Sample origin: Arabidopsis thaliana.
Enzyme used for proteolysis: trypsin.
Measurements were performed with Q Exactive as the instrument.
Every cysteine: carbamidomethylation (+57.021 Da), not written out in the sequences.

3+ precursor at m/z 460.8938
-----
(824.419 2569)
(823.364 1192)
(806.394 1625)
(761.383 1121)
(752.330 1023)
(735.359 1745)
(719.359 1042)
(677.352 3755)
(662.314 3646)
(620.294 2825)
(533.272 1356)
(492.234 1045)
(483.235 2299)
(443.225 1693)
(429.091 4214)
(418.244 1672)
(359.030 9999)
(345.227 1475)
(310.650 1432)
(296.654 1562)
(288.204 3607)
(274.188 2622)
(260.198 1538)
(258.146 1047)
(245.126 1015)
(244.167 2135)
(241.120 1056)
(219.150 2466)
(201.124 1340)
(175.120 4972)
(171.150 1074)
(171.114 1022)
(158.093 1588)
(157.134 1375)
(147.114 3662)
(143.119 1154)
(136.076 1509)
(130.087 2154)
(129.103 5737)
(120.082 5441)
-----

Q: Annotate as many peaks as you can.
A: y1 175.12; y4 418.24; y5 533.27; y6 662.31; y7 761.38; b4 483.24; b5 620.29; b5^2 310.65; b6 719.36; y1-17 158.09

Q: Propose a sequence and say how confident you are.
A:
  RPDNHVEDSVGR - 99%

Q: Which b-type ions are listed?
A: b4, b5 and b6.

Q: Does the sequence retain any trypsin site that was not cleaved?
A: None.